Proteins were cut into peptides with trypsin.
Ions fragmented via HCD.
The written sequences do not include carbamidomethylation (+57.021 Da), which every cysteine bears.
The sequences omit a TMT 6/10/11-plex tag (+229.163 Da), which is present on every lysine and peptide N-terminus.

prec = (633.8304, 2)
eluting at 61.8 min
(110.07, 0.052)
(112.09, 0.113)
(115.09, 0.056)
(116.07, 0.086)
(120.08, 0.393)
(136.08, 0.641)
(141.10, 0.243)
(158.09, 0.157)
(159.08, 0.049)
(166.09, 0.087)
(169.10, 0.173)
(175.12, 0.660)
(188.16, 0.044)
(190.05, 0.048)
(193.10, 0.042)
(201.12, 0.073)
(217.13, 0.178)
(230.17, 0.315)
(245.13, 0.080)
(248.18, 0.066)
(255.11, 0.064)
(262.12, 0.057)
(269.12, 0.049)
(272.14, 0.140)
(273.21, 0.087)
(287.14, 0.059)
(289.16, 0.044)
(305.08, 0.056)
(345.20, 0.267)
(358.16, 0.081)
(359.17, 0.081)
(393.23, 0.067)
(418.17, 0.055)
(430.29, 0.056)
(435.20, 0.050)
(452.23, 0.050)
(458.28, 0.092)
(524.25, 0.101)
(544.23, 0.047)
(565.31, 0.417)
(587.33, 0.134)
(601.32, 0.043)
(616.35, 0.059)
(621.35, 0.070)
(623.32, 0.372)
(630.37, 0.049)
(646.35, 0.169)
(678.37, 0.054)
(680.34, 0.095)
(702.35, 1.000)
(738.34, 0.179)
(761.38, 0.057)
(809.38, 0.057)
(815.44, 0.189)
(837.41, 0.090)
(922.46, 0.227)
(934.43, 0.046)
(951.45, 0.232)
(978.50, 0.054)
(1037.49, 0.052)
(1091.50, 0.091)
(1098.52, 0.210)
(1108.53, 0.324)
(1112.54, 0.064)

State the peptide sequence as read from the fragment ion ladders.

The neutral mass is 1265.646 Da for the 2+ precursor at m/z 633.8304.

y ions: C-terminus first, starting mass water plus a proton (19.018):
y1 175.12: +156.10 = R
y2 289.16: +114.04 = N
y3 452.23: +163.07 = Y
y4 565.31: +113.08 = L/I
y5 680.34: +115.03 = D
y6 809.38: +129.04 = E
y7 922.46: +113.08 = L/I
Subtract the last y ion from the whole peptide (MH+): 344.19 = D with the terminal +229.16

We read the b series from the N-terminus, starting from a proton (1.007):
b1 345.20: +344.19 = D with the terminal +229.16
b2 458.28: +113.08 = L/I
b3 587.33: +129.05 = E
b4 702.35: +115.02 = D
b5 815.44: +113.09 = L/I
b6 978.50: +163.06 = Y
Subtract the last b ion from the whole peptide (MH+, less water): 270.14 = a gap consistent with N + R

DIEDIYNR matches; calculated mass 1265.645 Da. The masses do not tell L from I, so that choice is not read from the ladders.

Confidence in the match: very high
Annotation: 112.09 -> immonium R-NH3, 136.08 -> immonium Y, 158.09 -> y1-NH3, 175.12 -> y1, 230.17 -> cleaved tag, 272.14 -> y2-NH3, 289.16 -> y2, 345.20 -> b1, 358.16 -> int(IED), 430.29 -> a2, 435.20 -> y3-NH3, 452.23 -> y3, 458.28 -> b2, 565.31 -> y4, 587.33 -> b3, 680.34 -> y5, 702.35 -> b4, 809.38 -> y6, 815.44 -> b5, 922.46 -> y7, 978.50 -> b6